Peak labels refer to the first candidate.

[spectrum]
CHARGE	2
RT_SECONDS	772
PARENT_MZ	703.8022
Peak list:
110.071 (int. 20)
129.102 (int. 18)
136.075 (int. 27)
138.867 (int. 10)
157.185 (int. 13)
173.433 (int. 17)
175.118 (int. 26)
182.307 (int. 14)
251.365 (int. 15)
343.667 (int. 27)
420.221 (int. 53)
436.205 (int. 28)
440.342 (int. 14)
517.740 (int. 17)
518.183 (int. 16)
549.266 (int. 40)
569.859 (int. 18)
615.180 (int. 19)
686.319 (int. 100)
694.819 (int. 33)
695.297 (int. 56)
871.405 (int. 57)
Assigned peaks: 110.07 imm(H), 136.08 imm(Y), 175.12 y1, 343.67 y6++, 420.22 y4, 436.21 y8++, 517.74 y9++, 518.18 b5-H2O, 549.27 y5, 686.32 y6, 695.30 precursor-NH3++, 871.41 y8
Putative peptide: (pyro)-QSSSYGQHESASR - 99%
Formula: C56H83N19O24; Theoretical neutral mass: 1405.5858 Da; Matched intensity: 73%; Neutral mass: 1405.590 Da

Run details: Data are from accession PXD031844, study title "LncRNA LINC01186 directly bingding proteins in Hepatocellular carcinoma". The sample originates from Homo sapiens. Conditions of this sample: strain: HepG2; material: cell lysate; extract: RNA pulldown, in-gel tryptic digest. Proteins were subjected to digestion with trypsin. Fragmentation by HCD; spectra measured on Orbitrap Fusion.